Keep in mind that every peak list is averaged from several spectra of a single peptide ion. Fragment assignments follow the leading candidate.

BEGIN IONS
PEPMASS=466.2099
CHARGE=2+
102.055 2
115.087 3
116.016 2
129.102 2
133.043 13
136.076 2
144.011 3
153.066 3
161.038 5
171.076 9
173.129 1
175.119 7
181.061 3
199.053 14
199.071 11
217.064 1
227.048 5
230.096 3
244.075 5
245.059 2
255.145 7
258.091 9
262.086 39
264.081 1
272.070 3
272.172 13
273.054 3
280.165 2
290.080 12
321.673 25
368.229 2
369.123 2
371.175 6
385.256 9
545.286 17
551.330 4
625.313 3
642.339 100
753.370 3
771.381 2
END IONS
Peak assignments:
175.119,y_1
272.172,y_2
385.256,y_3
545.286,y_4
642.339,y_5
321.673,y_5++
771.381,y_6
290.080,b_2
255.145,y_2-NH3
368.229,y_3-NH3
625.313,y_5-NH3
753.370,y_6-H2O
272.070,b_2-H2O
369.123,b_3-H2O
133.043,a_1
262.086,a_2
230.096,int. PC(cam)-CO
258.091,int. PC(cam)
371.175,int. PC(cam)L
102.055,imm(E)
Best hit: C(cam)EPC(cam)LPR
Conf.: 0.99
Mods: carbamidomethylation on C1 and carbamidomethylation on C4
Elemental formula: C37H62N12O12S2
Theoretical neutral mass: 930.4052 Da

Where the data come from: Organism of origin: Homo sapiens. Fragmented using HCD.